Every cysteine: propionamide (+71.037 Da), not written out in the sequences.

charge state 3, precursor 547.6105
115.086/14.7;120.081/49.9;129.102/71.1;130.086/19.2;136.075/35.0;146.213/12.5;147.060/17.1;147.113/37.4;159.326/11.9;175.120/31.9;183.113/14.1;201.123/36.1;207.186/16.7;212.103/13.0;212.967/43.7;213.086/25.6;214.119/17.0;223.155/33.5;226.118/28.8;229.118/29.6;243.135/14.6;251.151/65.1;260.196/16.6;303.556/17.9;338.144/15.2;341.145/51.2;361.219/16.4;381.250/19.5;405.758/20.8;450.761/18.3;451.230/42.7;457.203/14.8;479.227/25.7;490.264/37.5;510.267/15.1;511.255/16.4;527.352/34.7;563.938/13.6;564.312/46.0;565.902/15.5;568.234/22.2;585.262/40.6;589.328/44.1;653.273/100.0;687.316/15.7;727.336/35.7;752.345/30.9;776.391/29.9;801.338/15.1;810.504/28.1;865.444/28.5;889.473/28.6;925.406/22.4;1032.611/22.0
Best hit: AHEILPDLVCCSAK, 99%
PTMs: only the fixed ones; Chemical formula: C70H117N19O22S2; Mass error: +2.1 ppm; Bonds covered: 8 of 13; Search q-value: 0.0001; Neutral mass: 1639.810 Da
Annotation:
mz,ion
147.113,y1
479.227,y4
653.273,y5
752.345,y6
338.144,b3
451.230,b4
226.118,b4++
564.312,b5
776.391,b7
889.473,b8
129.102,y1-H2O
130.086,y1-NH3
201.123,y2-NH3

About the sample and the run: Material from Bos taurus was analysed. Kidney cortex and medulla powder was lysed, separated by SDS-PAGE, and each lane cut into 10 slices for in-gel trypsin digestion. Peptides were run on EASY-nLC 1200 C18 nanoLC with a Q Exactive HF Orbitrap; slice data merged per animal. Conditions of this sample: strain: German Holstein; material: kidney cortex and medulla; medium: total mixed ration, 15% crude protein. Enzymatic digestion was performed using trypsin. Instrument of acquisition: Q Exactive HF.